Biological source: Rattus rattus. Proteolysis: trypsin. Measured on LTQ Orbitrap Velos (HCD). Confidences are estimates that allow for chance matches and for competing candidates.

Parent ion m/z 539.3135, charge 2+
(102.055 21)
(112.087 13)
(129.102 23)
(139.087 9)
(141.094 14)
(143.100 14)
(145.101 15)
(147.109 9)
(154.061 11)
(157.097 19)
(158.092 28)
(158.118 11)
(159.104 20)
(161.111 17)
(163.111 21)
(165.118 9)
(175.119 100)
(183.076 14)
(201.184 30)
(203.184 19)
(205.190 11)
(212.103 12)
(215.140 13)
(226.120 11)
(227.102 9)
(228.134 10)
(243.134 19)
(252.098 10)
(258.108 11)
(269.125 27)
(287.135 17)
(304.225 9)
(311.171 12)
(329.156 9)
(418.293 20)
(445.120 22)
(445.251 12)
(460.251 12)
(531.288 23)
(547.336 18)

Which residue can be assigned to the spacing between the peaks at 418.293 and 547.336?
The match is glutamate (E): gap 129.043, residue mass 129.043.

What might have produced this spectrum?
(+304.21)-LEAGVER, 99%

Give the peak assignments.
- 102.055: Imm-E
- 112.087: Imm-R-NH3
- 158.092: y1-NH3
- 175.119: y1
- 228.134: internal AGV
- 258.108: internal EAG
- 287.135: y2-NH3
- 418.293: b1
- 460.251: y4
- 531.288: y5
- 547.336: b2

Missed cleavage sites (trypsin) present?
None present.

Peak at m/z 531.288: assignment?
m/z: 531.288 | Ion: y5 | Description: the last 5 residues (AGVER), charge 1+

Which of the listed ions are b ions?
b1 and b2.

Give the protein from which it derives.
KH domain-containing protein 3 (Khdc3, D3ZVV1, Rattus norvegicus), residues 119 to 125; number of other genes with the same peptide: 2.